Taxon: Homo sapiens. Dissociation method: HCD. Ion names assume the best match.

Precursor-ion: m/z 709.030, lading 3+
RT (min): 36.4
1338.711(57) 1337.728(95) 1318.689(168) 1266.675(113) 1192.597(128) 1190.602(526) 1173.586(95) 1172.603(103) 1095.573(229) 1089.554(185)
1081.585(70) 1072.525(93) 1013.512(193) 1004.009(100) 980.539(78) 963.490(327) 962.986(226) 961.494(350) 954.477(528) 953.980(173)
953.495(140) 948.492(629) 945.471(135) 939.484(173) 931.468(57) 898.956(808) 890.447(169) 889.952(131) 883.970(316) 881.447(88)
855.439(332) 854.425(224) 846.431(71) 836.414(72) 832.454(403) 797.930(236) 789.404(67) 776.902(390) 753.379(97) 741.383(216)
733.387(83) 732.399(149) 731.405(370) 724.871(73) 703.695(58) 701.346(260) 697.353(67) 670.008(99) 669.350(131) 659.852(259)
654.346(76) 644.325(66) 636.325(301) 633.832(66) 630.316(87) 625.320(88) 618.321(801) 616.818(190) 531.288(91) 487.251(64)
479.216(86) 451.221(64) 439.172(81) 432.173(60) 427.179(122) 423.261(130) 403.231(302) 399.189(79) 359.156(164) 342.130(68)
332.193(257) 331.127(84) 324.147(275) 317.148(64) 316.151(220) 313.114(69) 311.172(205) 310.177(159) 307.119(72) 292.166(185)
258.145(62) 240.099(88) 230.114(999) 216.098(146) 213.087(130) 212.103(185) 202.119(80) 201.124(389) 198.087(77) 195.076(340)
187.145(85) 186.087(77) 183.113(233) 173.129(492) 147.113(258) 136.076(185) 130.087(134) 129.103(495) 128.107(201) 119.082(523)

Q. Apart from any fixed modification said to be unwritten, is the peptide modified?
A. No reportable modification.

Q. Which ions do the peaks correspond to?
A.
1190.602 y11
1318.689 y12 +K
659.852 y12++
741.383 y13++ +Y
797.930 y14++ +L
855.439 y15++ +D
898.956 y16++ +S
962.986 y17++ +Q
1013.512 y18++ +T
201.124 b2 +VT
644.325 b6
961.494 b17++
186.087 y2-H2O
846.431 y15-H2O++
889.952 y16-H2O++
890.447 y16-NH3++
953.980 y17-H2O++
954.477 y17-NH3++
183.113 b2-H2O
311.172 b3-H2O
399.189 b4-NH3
753.379 b13-NH3++
173.129 a2
313.114 internal-QSD-H2O
316.151 internal-SDL
317.148 internal-TQS
331.127 internal-QSD
359.156 internal-TQE
432.173 internal-TQSD
479.216 internal-SDLY
487.251 internal-KTQE
136.076 imm Y
963.490 y17++ isotope

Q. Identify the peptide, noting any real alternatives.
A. VTQSDLYKKTQETLSQAGQ (0.98)
Probable co-eluting peptide: WHDVQVSSAYVK (2+, m/z 709.86): y1 147.113, b2 324.147, b3 439.172, y6 654.346, y9 980.539, y10 1095.573